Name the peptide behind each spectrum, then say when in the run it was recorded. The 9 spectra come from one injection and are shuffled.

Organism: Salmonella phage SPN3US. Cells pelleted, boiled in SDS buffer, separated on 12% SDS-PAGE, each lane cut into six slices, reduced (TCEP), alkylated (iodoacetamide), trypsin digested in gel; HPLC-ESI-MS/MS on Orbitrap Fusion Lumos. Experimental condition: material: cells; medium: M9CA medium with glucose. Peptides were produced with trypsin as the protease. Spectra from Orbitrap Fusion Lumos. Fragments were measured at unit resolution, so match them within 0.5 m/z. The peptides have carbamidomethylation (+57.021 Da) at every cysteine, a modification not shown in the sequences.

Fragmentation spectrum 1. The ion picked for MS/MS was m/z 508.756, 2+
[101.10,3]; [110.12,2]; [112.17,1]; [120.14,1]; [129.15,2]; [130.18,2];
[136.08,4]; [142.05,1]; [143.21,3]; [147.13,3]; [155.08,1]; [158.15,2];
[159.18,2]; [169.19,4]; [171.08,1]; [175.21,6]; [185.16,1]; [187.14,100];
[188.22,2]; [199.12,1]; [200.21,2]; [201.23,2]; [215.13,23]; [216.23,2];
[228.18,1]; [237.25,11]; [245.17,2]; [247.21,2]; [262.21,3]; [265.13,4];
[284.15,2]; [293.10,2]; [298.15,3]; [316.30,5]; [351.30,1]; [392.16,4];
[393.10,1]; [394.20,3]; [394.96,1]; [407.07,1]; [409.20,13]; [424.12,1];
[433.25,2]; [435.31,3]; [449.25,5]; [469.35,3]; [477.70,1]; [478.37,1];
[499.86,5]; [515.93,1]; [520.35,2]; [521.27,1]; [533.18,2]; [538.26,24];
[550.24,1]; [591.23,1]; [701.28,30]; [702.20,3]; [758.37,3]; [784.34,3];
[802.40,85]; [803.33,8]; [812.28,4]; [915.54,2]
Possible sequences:
* TLTYEFSR - 0.99
Peak annotations:
175.21  y1
262.21  y2
409.20  y3
538.26  y4
701.28  y5
802.40  y6
215.13  b2
316.30  b3
392.16  y3-NH3
784.34  y6-H2O
449.25  y7-H2O²⁺
298.15  b3-H2O
187.14  a2
499.86  precursor-H2O²⁺
136.08  Imm-Y
393.10  y3-NH3 iso1
702.20  y5 iso1
803.33  y6 iso1
Elution time: 45.9 minutes

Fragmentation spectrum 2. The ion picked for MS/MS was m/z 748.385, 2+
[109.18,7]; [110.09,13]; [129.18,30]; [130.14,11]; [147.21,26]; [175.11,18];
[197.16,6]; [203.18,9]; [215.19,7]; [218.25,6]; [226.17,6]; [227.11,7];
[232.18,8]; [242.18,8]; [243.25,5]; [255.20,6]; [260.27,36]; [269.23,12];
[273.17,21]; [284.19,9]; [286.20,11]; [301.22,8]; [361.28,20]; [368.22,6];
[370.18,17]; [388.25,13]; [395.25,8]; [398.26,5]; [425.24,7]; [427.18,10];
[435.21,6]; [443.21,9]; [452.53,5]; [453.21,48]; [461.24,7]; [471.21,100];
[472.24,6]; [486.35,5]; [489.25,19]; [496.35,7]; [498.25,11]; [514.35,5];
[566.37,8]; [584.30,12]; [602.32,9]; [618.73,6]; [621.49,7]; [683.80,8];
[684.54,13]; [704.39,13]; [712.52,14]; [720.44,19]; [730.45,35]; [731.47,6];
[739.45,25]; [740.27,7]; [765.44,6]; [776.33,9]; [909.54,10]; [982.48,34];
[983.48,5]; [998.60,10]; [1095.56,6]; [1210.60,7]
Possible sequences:
* ERPDYDVPVHLR - 0.85
Peak annotations:
175.11  y1
425.24  y3
621.49  y5
720.44  y6
998.60  y8
1210.60  y10
683.80  y11²⁺
286.20  b2
498.25  b4
776.33  b6
1095.56  y9-H2O
269.23  b2-NH3
739.45  precursor-H2O²⁺
110.09  Imm-H
Elution time: 47.5 minutes

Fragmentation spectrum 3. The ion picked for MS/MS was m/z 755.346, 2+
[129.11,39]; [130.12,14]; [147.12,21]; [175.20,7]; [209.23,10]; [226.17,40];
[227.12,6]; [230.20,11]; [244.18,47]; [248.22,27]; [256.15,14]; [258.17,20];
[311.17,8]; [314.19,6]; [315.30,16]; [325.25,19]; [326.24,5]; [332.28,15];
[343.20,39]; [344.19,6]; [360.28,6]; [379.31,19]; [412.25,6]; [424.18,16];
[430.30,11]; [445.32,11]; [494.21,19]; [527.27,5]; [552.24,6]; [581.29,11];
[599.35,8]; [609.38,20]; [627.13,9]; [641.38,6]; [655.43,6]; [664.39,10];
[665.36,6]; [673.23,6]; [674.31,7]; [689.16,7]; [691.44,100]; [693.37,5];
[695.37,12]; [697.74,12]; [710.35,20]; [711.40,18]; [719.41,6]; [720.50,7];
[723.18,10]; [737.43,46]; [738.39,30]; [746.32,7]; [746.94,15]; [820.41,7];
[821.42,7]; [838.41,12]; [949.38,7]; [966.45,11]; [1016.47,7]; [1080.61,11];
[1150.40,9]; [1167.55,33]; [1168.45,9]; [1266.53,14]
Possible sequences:
* DKVSNQQTDDMTK - 0.99
Peak annotations:
147.12  y1
248.22  y2
379.31  y3
494.21  y4
609.38  y5
710.35  y6
838.41  y7
966.45  y8
1080.61  y9
1167.55  y10
1266.53  y11
244.18  b2
343.20  b3
430.30  b4
1016.47  b9
129.11  y1-H2O
230.20  y2-H2O
693.37  y6-NH3
820.41  y7-H2O
949.38  y8-NH3
226.17  b2-H2O
325.25  b3-H2O
412.25  b4-H2O
527.27  b5-NH3
655.43  b6-NH3
315.30  a3
746.32  precursor-H2O²⁺
1168.45  y10 iso1
Elution time: 31.9 minutes

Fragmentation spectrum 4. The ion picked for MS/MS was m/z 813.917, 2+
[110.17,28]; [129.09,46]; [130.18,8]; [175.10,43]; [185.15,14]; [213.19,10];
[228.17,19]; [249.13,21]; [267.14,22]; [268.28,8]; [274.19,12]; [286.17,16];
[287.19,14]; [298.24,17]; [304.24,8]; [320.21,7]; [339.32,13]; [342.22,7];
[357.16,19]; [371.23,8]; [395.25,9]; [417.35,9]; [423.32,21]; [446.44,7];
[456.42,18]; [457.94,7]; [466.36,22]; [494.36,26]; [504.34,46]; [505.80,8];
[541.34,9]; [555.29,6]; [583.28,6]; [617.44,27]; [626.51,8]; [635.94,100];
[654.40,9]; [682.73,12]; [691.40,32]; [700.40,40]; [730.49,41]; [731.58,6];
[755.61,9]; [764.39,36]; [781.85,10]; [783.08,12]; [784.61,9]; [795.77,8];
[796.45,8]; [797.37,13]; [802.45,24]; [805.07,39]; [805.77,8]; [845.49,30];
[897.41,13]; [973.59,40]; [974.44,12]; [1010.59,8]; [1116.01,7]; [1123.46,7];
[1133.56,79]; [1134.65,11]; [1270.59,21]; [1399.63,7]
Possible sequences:
* VKEHCQDLISLER - 0.99
Peak annotations:
175.10  y1
304.24  y2
417.35  y3
504.34  y4
617.44  y5
730.49  y6
845.49  y7
423.32  y7²⁺
973.59  y8
1133.56  y9
1270.59  y10
635.94  y10²⁺
1399.63  y11
700.40  y11²⁺
228.17  b2
357.16  b3
494.36  b4
654.40  b5
897.41  b7
1010.59  b8
505.80  b8²⁺
1123.46  b9
286.17  y2-H2O
691.40  y11-H2O²⁺
339.32  b3-H2O
466.36  a4
764.39  y12²⁺ or b6-H2O
805.07  precursor-H2O²⁺
110.17  Imm-H
731.58  y6 iso1
974.44  y8 iso1
1134.65  y9 iso1
Elution time: 45.9 minutes

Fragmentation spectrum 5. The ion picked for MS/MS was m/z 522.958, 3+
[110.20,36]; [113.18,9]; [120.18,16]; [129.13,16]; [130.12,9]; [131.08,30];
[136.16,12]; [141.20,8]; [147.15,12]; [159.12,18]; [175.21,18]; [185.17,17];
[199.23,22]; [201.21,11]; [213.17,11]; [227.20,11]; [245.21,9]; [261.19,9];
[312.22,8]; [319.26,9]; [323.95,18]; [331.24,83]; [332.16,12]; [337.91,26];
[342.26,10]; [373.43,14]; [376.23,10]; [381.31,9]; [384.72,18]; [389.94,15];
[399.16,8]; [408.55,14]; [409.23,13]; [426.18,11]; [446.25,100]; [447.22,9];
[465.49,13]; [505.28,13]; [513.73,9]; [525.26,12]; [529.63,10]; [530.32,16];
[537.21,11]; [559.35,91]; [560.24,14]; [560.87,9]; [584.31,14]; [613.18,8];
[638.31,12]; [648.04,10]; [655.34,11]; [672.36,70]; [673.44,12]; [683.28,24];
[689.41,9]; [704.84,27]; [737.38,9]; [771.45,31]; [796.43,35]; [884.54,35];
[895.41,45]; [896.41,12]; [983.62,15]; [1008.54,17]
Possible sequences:
* GTNSSHVLVLIDGVR - 0.99
Peak annotations:
175.21  y1
331.24  y3
446.25  y4
559.35  y5
672.36  y6
771.45  y7
884.54  y8
983.62  y9
560.87  y10²⁺
648.04  y12²⁺
704.84  y13²⁺
159.12  b2
584.31  b6
683.28  b7
342.26  b7²⁺
796.43  b8
399.16  b8²⁺
895.41  b9
1008.54  b10
131.08  a2
245.21  a3
110.20  Imm-H
560.24  y5 iso1
673.44  y6 iso1
896.41  b9 iso1
Elution time: 61.7 minutes

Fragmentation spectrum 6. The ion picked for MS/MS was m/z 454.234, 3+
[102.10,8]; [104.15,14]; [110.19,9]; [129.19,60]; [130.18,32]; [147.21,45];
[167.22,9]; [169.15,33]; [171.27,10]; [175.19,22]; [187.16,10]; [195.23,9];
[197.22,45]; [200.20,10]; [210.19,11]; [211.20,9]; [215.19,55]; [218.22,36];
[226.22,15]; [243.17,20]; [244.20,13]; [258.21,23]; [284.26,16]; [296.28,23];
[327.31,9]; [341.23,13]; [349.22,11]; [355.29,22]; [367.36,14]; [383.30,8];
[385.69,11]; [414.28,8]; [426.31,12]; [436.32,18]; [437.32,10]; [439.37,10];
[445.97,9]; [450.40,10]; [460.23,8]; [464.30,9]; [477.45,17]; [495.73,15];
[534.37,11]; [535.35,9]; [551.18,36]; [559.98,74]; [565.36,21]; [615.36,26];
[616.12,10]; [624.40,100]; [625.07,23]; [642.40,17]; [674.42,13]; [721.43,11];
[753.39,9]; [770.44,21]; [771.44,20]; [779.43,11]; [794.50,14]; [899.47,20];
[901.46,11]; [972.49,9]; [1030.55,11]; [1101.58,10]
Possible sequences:
* LEQLREDQMAK - 0.99
Peak annotations:
147.21  y1
218.22  y2
349.22  y3
175.19  y3²⁺
477.45  y4
721.43  y6
439.37  y7²⁺
495.73  y8²⁺
559.98  y9²⁺
624.40  y10²⁺
243.17  b2
385.69  b6²⁺
129.19  y1-H2O
200.20  y2-H2O
460.23  y4-NH3
215.19  a2
104.15  Imm-M
Elution time: 37.4 minutes

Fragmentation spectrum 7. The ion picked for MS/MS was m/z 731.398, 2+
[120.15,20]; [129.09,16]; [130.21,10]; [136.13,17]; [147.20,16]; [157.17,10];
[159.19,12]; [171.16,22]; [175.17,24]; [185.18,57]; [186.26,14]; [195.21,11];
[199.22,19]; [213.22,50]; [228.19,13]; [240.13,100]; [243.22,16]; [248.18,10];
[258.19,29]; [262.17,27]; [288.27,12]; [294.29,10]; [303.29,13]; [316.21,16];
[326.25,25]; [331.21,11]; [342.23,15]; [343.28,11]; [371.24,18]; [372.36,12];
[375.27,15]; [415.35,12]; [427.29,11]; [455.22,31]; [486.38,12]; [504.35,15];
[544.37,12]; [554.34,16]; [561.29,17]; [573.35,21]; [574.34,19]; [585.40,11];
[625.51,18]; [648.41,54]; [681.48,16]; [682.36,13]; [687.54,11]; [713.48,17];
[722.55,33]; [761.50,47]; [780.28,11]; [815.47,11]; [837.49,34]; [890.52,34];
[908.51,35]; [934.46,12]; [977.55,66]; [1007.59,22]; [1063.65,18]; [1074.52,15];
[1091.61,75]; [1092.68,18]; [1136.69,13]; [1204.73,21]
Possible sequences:
* GTVLNSEISSVISR - 0.99
Peak annotations:
175.17  y1
262.17  y2
375.27  y3
561.29  y5
648.41  y6
761.50  y7
890.52  y8
977.55  y9
1091.61  y10
1204.73  y11
159.19  b2
258.19  b3
371.24  b4
157.17  y1-H2O
240.13  b3-H2O
554.34  b6-H2O
544.37  a6 or y5-NH3
722.55  precursor-H2O²⁺
1092.68  y10 iso1
Elution time: 72.0 minutes

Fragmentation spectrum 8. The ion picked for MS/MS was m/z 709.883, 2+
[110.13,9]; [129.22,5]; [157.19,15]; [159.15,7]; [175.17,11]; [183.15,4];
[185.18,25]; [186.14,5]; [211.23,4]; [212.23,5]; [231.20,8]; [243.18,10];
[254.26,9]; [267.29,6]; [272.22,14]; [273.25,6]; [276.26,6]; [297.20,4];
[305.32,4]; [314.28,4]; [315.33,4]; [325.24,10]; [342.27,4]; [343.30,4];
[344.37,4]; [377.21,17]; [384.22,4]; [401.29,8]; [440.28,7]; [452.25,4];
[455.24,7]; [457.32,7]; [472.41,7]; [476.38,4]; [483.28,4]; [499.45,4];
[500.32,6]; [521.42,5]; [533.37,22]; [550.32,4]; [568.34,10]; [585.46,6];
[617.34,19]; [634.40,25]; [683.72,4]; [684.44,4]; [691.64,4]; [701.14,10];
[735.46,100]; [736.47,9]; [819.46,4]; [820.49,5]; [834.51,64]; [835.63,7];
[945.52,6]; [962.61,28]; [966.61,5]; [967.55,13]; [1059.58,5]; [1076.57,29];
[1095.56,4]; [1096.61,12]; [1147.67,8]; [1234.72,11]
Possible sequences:
* IASANQVTTGVTTR - 0.99
Peak annotations:
175.17  y1
276.26  y2
377.21  y3
476.38  y4
533.37  y5
634.40  y6
735.46  y7
834.51  y8
962.61  y9
1076.57  y10
1147.67  y11
1234.72  y12
185.18  b2
272.22  b3
343.30  b4
457.32  b5
585.46  b6
684.44  b7
617.34  y6-NH3
945.52  y9-NH3
1059.58  y10-NH3
254.26  b3-H2O
325.24  b4-H2O
440.28  b5-NH3
568.34  b6-NH3
157.19  a2 or y1-H2O
701.14  precursor-H2O²⁺
736.47  y7 iso1
835.63  y8 iso1
Elution time: 40.0 minutes

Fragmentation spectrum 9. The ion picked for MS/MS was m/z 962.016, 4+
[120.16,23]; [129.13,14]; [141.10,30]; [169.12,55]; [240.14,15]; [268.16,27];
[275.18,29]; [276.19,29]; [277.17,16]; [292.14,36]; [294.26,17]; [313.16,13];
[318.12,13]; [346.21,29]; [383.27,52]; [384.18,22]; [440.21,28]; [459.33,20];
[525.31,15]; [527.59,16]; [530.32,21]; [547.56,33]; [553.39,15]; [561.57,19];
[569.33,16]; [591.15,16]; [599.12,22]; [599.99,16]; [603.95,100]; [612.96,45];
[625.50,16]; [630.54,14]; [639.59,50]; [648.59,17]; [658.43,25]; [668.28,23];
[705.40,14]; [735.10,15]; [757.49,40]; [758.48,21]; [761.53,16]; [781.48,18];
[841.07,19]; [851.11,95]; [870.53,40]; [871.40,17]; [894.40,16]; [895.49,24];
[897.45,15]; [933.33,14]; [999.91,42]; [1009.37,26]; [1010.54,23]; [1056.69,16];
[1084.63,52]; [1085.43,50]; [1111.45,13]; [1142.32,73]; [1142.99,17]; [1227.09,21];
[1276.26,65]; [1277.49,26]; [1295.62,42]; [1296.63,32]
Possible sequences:
* LGFAIAHALDNTAPAVDGIDSDLQNKIDVIVQALAGAK - 0.99
Peak annotations:
275.18  y3
346.21  y4
459.33  y5
530.32  y6
658.43  y7
757.49  y8
870.53  y9
1084.63  y11
841.07  y16²⁺
999.91  y19²⁺
1142.32  y22²⁺
1227.09  y24²⁺
851.11  y25³⁺
318.12  b3
781.48  b8
894.40  b9
612.96  b12²⁺
1295.62  b13
648.59  b13²⁺
129.13  y1-H2O
120.16  Imm-F
758.48  y8 iso1
871.40  y9 iso1
1296.63  b13 iso1
Elution time: 134.1 minutes